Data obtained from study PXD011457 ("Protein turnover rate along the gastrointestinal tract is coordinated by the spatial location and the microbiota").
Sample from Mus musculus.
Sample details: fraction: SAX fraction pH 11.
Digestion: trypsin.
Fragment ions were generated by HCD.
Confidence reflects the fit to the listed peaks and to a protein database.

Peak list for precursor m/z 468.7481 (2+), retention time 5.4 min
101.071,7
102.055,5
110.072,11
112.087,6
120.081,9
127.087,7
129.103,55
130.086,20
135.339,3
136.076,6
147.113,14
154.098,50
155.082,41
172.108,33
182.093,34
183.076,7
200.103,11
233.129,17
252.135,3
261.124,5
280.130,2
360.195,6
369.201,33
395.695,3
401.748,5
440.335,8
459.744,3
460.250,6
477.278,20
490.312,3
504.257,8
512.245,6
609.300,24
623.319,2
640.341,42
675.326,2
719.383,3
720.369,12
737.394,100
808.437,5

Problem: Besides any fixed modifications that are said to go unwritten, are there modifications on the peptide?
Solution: None.

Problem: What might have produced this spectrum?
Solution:
1. QAPYSRSK (confidence 99%)

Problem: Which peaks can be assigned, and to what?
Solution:
a1 101.071
immonium R-NH3 112.087
y1-H2O 129.103
y1-NH3 130.086
immonium Y 136.076
y1 147.113
a2 172.108
b2-H2O 182.093
b2-NH3 183.076
b2 200.103
internal PY-CO 233.129
internal PY 261.124
b3-NH3 280.130
y6-H2O(2+) 360.195
y6(2+) 369.201
b7(2+) 395.695
precursor-H2O(2+) 459.744
y4-NH3 460.250
y4 477.278
internal PYSR 504.257
y5-NH3 623.319
y5 640.341
y6-H2O 719.383
y6-NH3 720.369
y6 737.394
y7 808.437

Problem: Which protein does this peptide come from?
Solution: Polypeptide N-acetylgalactosaminyltransferase 12 (Galnt12, Q8BGT9), residues 363 to 370.